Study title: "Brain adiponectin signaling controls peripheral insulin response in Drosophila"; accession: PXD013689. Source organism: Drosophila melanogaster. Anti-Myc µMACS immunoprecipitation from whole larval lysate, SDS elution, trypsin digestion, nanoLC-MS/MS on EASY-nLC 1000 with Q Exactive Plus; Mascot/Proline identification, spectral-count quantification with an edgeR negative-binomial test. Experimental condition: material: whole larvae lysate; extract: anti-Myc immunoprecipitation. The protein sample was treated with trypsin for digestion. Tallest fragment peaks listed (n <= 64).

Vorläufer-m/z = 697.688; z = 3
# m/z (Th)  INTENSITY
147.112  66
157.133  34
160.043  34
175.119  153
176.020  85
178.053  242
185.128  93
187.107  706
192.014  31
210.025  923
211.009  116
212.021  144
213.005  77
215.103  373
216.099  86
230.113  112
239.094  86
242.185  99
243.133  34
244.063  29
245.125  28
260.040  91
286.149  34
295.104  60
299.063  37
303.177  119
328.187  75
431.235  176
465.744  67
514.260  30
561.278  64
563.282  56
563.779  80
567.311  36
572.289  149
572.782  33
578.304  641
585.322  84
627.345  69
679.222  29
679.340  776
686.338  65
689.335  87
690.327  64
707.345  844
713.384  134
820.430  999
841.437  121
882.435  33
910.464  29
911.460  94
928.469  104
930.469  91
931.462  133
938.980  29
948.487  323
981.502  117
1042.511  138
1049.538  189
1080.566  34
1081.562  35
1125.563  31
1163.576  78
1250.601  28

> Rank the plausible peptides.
{"DVLKEQQSNTQLEFQQR": "very strong"}

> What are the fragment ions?
820.43 is y6; 707.35 is y5; 187.11 is a2; 578.30 is y4; 215.10 is b2; 948.49 is y7; 1049.54 is y8; 431.24 is y3; 175.12 is y1; 572.29 is b10++; 1042.51 is b9; 713.38 is b6; 931.46 is y7-NH3; 841.44 is b7; 303.18 is y2; 230.11 is TQ internal; 928.47 is b8; 242.19 is LK internal; 930.47 is y7-H2O; 689.34 is y5-H2O; 216.10 is QS internal; 585.32 is b5; 563.78 is b10-NH3++; 1163.58 is y9; 328.19 is b3; 465.74 is y7-H2O++; 690.33 is y5-NH3; 561.28 is y4-NH3; 563.28 is b10-H2O++; 567.31 is b5-H2O; 243.13 is LE internal; 286.15 is y2-NH3; 882.44 is y14++; 1125.56 is b10-H2O; 514.26 is KEQQ internal; 910.46 is b8-H2O; 938.98 is y15++; 1250.60 is y10

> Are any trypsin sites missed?
Missed sites: 1, after K4.

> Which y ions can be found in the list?
y1, y2, y3, y4, y5, y6, y7, y8, y9, y10, y14 and y15.

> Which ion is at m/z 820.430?
The signal at m/z 820.430 corresponds to y6, namely the last 6 residues (LEFQQR), charge 1+.